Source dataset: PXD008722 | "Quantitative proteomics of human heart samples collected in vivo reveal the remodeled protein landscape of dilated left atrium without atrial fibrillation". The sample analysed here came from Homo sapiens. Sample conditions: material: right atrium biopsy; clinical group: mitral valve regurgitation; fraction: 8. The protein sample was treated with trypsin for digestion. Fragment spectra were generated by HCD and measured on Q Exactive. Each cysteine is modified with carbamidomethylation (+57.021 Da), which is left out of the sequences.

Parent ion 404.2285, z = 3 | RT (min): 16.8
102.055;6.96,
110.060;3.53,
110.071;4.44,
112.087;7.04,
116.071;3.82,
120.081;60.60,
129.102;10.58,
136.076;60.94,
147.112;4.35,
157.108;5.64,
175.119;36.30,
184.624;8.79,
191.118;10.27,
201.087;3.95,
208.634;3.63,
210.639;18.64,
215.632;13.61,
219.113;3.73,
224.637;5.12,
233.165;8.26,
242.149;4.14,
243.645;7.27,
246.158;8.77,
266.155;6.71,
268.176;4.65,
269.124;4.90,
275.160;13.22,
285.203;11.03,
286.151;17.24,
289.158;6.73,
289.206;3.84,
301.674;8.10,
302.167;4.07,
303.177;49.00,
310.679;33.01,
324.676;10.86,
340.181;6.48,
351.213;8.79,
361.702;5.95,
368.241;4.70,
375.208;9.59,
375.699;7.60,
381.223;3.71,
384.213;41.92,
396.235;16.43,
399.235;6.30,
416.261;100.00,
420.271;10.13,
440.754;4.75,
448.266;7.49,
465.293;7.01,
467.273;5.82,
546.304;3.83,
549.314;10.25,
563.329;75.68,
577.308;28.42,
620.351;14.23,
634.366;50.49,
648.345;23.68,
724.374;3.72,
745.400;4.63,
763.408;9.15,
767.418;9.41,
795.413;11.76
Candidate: RKYEAFLQR - 99%
PTMs: none; Formula: C55H87N17O14; Calculated mass: 1209.6618 Da; Precursor mass error: +1.5 ppm; Bond coverage: 7 of 8; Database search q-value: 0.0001; Protein match: Unconventional myosin-Ic (MYO1C, O00159); Location: 666-674; Precursor neutral mass: 1209.664 Da; Order not shown by the fragments: R1-K2
Peak annotations:
  175.119 y1
  303.177 y2
  416.261 y3
  208.634 y3^2
  563.329 y4
  634.366 y5
  763.408 y6
  285.203 b2
  448.266 b3
  224.637 b3^2
  577.308 b4
  289.158 b4^2
  648.345 b5
  324.676 b5^2
  795.413 b6
  157.108 y1-18
  286.151 y2-17
  399.235 y3-17
  546.304 y4-17
  745.400 y6-18
  268.176 b2-17
  215.632 b3-18^2
  420.271 a3
  549.314 a4
  620.351 a5
  767.418 a6
  191.118 int. AF-28
  201.087 int. EA
  219.113 int. AF
  242.149 int. LQ
  102.055 imm(E)
  112.087 imm(R-17)
  120.081 imm(F)
  136.076 imm(Y)